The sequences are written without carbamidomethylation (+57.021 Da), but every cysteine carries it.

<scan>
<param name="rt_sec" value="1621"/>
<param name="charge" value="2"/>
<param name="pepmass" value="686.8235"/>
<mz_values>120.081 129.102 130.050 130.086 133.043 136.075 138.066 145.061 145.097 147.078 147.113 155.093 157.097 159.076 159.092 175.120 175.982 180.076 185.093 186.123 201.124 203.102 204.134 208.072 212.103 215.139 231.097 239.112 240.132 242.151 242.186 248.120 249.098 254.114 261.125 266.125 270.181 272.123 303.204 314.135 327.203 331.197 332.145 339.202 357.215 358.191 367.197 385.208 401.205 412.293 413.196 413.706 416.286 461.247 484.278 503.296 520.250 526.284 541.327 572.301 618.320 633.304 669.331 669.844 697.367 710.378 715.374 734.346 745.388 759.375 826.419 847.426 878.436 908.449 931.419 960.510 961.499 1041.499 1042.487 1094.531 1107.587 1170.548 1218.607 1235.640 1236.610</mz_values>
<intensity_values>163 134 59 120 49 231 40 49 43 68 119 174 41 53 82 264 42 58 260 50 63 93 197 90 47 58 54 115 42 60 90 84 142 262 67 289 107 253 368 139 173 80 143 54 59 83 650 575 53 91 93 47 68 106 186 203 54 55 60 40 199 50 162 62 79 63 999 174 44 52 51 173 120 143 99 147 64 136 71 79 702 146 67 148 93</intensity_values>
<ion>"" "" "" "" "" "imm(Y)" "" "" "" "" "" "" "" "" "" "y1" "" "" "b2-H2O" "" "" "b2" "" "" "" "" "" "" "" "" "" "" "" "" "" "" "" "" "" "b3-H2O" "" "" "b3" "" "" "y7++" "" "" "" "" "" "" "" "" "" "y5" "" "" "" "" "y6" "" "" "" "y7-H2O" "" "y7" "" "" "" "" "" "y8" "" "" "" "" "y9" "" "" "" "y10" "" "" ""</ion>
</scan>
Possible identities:
1. TTEYYPN[Deamidated]GGLTR (prob. 0.99)
Formula: C60H89N15O22; Mass error: +1.3 ppm; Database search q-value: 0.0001; From protein: Apolipoprotein(a) (LPA, P08519); Organism: Homo sapiens; Neutral mass: 1371.632 Da; Order not shown by the fragments: G8-T11

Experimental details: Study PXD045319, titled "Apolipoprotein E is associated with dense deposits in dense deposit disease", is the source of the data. Sample: Homo sapiens. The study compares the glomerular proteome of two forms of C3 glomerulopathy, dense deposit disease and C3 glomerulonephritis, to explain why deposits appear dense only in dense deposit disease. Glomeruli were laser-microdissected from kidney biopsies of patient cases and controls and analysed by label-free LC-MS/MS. FFPE kidney sections; glomeruli laser-microdissected, heat-extracted in Tris/zwittergent, reduced (TCEP), alkylated, trypsin/LysC digested; nanoLC C18 80-min gradient, DDA on Orbitrap Exploris 480 or Q Exactive HF. Conditions of this sample: material: laser-microdissected glomeruli (FFPE kidney biopsy). Proteins were digested with trypsin.